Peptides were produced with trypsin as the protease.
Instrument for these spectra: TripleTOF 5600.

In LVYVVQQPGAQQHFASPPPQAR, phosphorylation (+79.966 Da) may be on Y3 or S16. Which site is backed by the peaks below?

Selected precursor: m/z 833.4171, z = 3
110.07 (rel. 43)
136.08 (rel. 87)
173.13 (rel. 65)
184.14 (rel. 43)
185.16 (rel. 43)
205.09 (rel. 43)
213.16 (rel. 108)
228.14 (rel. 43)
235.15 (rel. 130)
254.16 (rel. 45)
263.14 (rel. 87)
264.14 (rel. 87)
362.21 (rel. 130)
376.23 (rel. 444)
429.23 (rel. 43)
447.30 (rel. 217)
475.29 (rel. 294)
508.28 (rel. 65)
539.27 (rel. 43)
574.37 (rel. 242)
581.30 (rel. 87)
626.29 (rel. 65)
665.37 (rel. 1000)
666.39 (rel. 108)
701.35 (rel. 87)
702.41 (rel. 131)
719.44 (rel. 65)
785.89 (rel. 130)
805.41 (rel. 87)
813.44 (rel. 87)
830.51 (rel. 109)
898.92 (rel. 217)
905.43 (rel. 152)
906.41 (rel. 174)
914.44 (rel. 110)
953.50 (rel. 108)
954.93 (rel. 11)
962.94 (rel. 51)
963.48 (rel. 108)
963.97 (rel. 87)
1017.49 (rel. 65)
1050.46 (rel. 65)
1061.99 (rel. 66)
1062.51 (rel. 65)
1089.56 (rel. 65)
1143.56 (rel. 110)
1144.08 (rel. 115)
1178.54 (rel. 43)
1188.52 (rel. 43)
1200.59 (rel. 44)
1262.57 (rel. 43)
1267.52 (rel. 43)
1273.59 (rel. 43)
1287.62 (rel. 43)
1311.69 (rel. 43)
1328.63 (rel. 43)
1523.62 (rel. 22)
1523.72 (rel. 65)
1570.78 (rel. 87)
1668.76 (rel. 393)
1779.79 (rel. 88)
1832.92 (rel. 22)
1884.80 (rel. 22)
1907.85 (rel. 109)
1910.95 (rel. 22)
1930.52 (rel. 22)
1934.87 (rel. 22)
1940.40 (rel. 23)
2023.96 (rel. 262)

S16 is the modified position, so the peptide reads LVYVVQQPGAQQHFAS(+79.97)PPPQAR. Ion evidence (b_3 at 376.23, b_4 at 475.29 and y_15 at 1668.76) fits S16, not Y3.

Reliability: 99%
Annotation: 665.37: y_6, 376.23: b_3, 1668.76: y_15, 475.29: b_4, 2023.96: y_18, 574.37: b_5, 447.30: a_4, 898.92: y_16++, 702.41: b_6, 235.15: int(VY-CO), 362.21: int(VYV), 785.89: y_15-H3PO4++, 1144.08: y_21-H3PO4++, 1143.56: y_20++, 1907.85: y_17-NH3, 213.16: b_2, 963.48: y_18-H3PO4++, 1779.79: y_16-NH3, 136.08: imm(Y), 263.14: int(VY), 813.44: b_7-NH3, 1570.78: y_15-H3PO4, 1061.99: y_19++, 1050.46: y_9, 1089.56: y_10-H3PO4, 962.94: y_17++, 1311.69: b_12, 1832.92: b_17-H3PO4